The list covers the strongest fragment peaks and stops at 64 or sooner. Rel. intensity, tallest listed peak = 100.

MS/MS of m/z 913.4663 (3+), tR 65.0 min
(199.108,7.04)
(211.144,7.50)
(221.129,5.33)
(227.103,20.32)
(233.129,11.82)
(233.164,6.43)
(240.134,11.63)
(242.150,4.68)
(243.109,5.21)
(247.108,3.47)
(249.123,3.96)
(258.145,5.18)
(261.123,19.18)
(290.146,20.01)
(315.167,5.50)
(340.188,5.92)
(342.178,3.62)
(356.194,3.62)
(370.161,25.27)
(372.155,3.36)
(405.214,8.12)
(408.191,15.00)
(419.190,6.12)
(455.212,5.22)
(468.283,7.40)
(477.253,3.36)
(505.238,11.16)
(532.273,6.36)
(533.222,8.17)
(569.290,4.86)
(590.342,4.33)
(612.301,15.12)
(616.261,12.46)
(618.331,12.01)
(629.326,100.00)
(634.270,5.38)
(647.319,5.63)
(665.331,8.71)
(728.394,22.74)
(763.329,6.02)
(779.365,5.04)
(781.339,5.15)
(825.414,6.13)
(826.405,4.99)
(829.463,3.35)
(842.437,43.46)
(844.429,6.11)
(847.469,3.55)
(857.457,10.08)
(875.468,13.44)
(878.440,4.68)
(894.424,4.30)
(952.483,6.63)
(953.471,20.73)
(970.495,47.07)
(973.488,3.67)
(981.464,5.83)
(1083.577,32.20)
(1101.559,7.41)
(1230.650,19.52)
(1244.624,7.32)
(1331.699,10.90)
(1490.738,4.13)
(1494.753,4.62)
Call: EKPYFPIPEE(me)YTFIQNVPLEDR
Assignment confidence: 80%
Lower-ranked matches: EKPYFPIPE(me)EYTFIQNVPLEDR, 5%
Localization is not certain.
Protein's organism: Homo sapiens | Precursor neutral mass: 2737.377 Da
Marked peaks (first sequence): 199.108 = internal PE-CO; 211.144 = internal PI; 221.129 = internal TF-CO; 227.103 = internal PE; 233.129 = internal PY-CO; 240.134 = b2-H2O; 242.150 = internal IQ; 243.109 = internal QN; 249.123 = internal TF; 258.145 = b2; 261.123 = internal PY; 290.146 = y2; 315.167 = y5 2+; 340.188 = internal IPE; 342.178 = internal QNV; 356.194 = internal IQN; 370.161 = internal PEE(me); 408.191 = internal PYF; 419.190 = y3; 455.212 = internal PLED; 532.273 = y4; 533.222 = internal PEE(me)Y; 612.301 = y5-NH3; 618.331 = internal PYFPI; 629.326 = y5; 634.270 = internal PEE(me)YT; 647.319 = b5-H2O; 665.331 = b5; 728.394 = y6; 781.339 = internal PEE(me)YTF; 825.414 = y7-NH3; 842.437 = y7; 847.469 = a7; 857.457 = b7-H2O; 875.468 = b7; 952.483 = y8-H2O; 953.471 = y8-NH3; 970.495 = y8; 1083.577 = y9; 1101.559 = b9; 1230.650 = y10; 1244.624 = b10; 1331.699 = y11; 1494.753 = y12

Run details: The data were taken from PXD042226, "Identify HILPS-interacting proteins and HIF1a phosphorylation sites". Sample from Homo sapiens. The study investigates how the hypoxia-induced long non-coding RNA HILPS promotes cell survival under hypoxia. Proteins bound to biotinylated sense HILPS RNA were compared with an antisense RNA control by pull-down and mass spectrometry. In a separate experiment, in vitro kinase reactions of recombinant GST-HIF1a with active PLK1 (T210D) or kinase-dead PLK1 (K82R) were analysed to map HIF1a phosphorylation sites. Experimental condition: material: in vitro kinase reaction (recombinant GST-HIF1a); treatment: kinase: PLK1 T210D (active). Digested with trypsin. Instrument and fragmentation method: Q Exactive, HCD.